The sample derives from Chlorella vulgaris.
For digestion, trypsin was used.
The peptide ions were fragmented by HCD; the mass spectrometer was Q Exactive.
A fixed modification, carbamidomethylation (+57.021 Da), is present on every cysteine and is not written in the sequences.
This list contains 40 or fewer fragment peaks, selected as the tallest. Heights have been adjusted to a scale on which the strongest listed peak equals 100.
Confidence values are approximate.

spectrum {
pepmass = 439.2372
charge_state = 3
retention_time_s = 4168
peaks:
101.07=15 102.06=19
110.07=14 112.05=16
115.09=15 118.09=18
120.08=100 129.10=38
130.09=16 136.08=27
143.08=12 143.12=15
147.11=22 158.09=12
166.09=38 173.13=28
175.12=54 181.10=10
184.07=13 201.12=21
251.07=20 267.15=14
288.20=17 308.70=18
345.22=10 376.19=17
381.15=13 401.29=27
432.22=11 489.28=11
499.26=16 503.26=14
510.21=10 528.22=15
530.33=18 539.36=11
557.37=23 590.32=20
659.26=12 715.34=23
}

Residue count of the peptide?
A total of 12 residues.

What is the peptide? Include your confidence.
RLDGGTDAELLR
Chance of being right: 99%
Not ruled out: none found

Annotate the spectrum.
175.12 y1; 401.29 y3; 715.34 b7; 102.06 imm. E; 530.33 y4; 288.20 y2; 499.26 b5; 158.09 y1-NH3